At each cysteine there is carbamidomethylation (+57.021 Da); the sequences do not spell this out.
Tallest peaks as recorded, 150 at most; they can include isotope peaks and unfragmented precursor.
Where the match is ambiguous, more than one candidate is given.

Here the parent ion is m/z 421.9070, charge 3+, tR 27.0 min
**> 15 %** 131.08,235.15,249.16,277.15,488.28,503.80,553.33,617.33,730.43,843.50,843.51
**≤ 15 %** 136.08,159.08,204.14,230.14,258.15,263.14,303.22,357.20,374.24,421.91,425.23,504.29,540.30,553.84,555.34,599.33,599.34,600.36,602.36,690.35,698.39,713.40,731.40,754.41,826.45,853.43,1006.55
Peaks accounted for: 303.22 [y2 +KR] | 488.28 [y4 +NA] | 617.33 [y5 +E] | 730.43 [y6 +I] | 843.50 [y7 +I] | 503.80 [y8++ +Y] | 553.33 [y9++ +V] | 159.08 [b2 +SA] | 258.15 [b3 +V] | 599.33 [y5-H2O] | 713.40 [y6-NH3] | 357.20 [y6-NH3++] | 131.08 [a2] | 421.91 [precursor+++] | 249.16 [internal YI-CO] | 277.15 [internal YI] | 136.08 [Imm-Y]
Best match: SAVYIIENAKR 99%
Mods: none
Chemical formula: C56H94N16O17
Explained intensity: 71%
Cleavages seen: 7 of 10
From protein: Phospholipid-transporting ATPase 11C (Atp11c, Q9QZW0)
Order not fixed by the main ion series: S1-A2, N8-A9, K10-R11

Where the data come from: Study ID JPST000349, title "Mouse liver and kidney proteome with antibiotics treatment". Species: Mus musculus. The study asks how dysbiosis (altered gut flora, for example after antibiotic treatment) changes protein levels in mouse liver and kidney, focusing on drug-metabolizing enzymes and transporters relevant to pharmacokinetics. Sample conditions: material: liver. For digestion, trypsin was used. Instrument | TripleTOF 5600.